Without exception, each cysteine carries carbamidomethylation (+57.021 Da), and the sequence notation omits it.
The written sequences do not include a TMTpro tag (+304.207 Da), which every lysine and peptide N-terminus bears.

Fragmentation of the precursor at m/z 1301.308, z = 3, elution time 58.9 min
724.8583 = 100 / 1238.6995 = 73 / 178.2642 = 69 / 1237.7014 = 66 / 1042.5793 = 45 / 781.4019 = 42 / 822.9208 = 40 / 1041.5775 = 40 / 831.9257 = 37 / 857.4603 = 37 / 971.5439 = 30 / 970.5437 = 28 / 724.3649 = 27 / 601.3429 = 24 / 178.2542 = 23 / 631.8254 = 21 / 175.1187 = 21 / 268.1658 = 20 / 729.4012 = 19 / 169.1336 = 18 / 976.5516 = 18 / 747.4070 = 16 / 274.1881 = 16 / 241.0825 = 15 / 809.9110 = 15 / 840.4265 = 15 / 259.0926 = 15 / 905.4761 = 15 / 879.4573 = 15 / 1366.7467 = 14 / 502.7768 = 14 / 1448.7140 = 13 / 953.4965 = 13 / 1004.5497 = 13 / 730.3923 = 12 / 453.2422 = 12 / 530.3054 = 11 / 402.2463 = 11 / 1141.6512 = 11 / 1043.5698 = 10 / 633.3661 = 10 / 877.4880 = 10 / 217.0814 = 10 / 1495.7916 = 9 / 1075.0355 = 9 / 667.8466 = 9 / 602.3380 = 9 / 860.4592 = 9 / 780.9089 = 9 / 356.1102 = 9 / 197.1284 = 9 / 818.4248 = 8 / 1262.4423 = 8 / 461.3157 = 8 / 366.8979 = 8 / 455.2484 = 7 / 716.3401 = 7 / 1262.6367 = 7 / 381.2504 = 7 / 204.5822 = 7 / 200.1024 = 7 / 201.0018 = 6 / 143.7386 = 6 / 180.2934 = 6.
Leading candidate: RGN(+0.98)NSAVGSNADLTIEEDEEEEPVALQQAQQVR
Confidence: favoured
Other candidates: RGNN(+0.98)SAVGSNADLTIEEDEEEEPVALQQAQQVR, outside chance
The doubt is over which residue is modified.
Protein: Caveolae-associated protein 2 (Cavin2, Q63918)
Ions assigned (top candidate):
- 169.13: internal-PV-CO
- 175.12: y1
- 197.13: internal-PV
- 200.10: internal-QA
- 241.08: internal-EE-H2O
- 259.09: internal-EE
- 268.17: internal-PVA
- 274.19: y2
- 381.25: internal-PVAL
- 402.25: y3
- 453.24: b6^2+
- 461.32: b1
- 502.78: b7^2+
- 530.31: y4
- 601.34: y5
- 631.83: b10^2+
- 633.37: b3
- 716.34: b12-NH3^2+
- 724.86: b12^2+
- 729.40: y6
- 747.41: b4
- 781.40: b13^2+
- 822.92: b14-H2O^2+
- 831.93: b14^2+
- 840.43: y7-NH3
- 857.46: y7
- 877.49: a6
- 879.46: b15-H2O^2+
- 905.48: b6
- 970.54: y8
- 971.54: y8 M+1
- 976.55: a7
- 1004.55: b7
- 1041.58: y9
- 1042.58: y9 M+1
- 1237.70: y11
- 1238.70: y11 M+1
- 1262.64: b10
- 1366.75: y12
- 1448.71: b12
- 1495.79: y13

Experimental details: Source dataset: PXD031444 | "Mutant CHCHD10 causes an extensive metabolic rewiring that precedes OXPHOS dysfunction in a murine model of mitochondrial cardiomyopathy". This sample is of Mus musculus origin. Recorded for this sample: material: heart. Digestion of the proteins employed trypsin. Acquisition: HCD on Orbitrap Fusion Lumos.